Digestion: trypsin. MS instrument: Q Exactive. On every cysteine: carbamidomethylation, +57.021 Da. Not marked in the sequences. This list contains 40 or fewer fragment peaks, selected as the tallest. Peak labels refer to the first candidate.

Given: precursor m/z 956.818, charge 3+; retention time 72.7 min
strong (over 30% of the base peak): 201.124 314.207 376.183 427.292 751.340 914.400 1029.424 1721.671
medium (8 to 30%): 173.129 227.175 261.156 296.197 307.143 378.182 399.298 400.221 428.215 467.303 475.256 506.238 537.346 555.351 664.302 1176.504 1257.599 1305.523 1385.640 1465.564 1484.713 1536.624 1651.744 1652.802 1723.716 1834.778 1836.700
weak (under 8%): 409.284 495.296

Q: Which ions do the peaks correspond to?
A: y2 +CK (307.143), y3 +A (378.182), y4 +Q (506.238), y6 +GT (664.302), y7 +S (751.340), y8 +Y (914.400), y9 +D (1029.424), y10 +F (1176.504), y11 +E (1305.523), y12 +C (1465.564), y13 +A (1536.624), y15 +GQ (1721.671), y16 +I (1834.778), b2 +SI (201.124), b3 +L (314.207), b4 +I (427.292), b3-H2O (296.197), b4-H2O (409.284), a2 (173.129), a4 (399.298), internal IL (227.175)

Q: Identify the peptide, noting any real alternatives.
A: SILIIGAGPIVIGQACEFDYSGTQACK (very high)

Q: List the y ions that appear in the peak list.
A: y2, y3, y4, y6, y7, y8, y9, y10, y11, y12, y13, y15 and y16.